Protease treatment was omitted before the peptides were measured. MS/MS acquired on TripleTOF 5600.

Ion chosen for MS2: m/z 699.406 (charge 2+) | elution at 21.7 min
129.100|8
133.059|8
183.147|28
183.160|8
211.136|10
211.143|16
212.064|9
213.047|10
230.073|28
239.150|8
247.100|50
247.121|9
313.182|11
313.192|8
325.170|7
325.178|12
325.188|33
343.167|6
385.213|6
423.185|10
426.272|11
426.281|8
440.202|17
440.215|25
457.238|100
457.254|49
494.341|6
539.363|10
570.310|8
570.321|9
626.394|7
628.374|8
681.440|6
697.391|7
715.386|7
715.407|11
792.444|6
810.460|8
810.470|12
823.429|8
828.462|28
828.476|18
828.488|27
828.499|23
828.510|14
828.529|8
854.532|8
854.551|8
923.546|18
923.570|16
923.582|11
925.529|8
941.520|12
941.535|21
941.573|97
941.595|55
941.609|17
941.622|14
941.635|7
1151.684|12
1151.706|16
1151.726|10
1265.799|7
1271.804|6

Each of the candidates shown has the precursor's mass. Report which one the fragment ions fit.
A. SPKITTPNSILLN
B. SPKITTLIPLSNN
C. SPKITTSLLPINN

C
Matched b and y ions stand at 4 for A, 7 for B and 11 for C.

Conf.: firm
Annotated peaks:
y1 133.059
internal-LP-28 183.147
internal-LP 211.143
y2-17 230.073
y2 247.100
b3 313.192
internal-PIN 325.188
y3-17 343.167
b4 426.272
y4-17 440.215
y4 457.238
y5 570.321
b6 628.374
b7-18 697.391
b7 715.407
b8-18 810.470
b8 828.488
b9-18 923.546
b9 941.573
b11 1151.706